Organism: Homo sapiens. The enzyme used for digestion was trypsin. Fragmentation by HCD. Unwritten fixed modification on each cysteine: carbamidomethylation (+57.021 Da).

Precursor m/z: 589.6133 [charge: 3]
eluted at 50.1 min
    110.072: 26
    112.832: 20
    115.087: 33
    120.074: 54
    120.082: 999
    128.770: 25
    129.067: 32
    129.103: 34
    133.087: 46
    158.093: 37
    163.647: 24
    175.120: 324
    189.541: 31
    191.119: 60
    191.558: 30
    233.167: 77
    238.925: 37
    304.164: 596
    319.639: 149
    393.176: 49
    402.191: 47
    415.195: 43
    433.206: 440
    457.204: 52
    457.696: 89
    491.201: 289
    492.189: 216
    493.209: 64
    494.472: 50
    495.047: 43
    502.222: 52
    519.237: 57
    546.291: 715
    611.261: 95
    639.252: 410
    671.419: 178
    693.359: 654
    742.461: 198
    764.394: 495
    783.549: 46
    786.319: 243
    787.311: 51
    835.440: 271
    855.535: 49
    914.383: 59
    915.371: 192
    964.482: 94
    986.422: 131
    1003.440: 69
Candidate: QQDHFFQ[+0.9840]AAFLEER
Conf.: highly likely
Other contenders: QQ[+0.9840]DHFFQAAFLEER (less likely)
Mods: deamidation on Q7
Molecular formula: C80H111N21O25
Calculated monoisotopic mass: 1765.8060 Da
Precursor mass error: +6.8 ppm
Bond coverage: 8 of 13
Source protein: Pleckstrin (PLEK, P08567)
Protein positions: 76-89
Taxon: Homo sapiens
Measured neutral mass: 1765.818 Da
Labelled peaks, assuming the first:
120.082 imm F
546.291 y4+
693.359 y5+
304.164 y2+
764.394 y6+
433.206 y3+
639.252 b5-NH3+
175.120 y1+
491.201 b4-H2O+
835.440 y7+
786.319 b6-NH3+
492.189 b4-NH3+
915.371 b7-NH3+
319.639 b5-H2O++
986.422 b8-NH3+
964.482 y8+
457.696 b7-H2O++
1003.440 b8+
493.209 b8-H2O++
914.383 b7-H2O+
502.222 b8++
393.176 b6-H2O++
415.195 y3-H2O+
158.093 y1-NH3+
110.072 imm H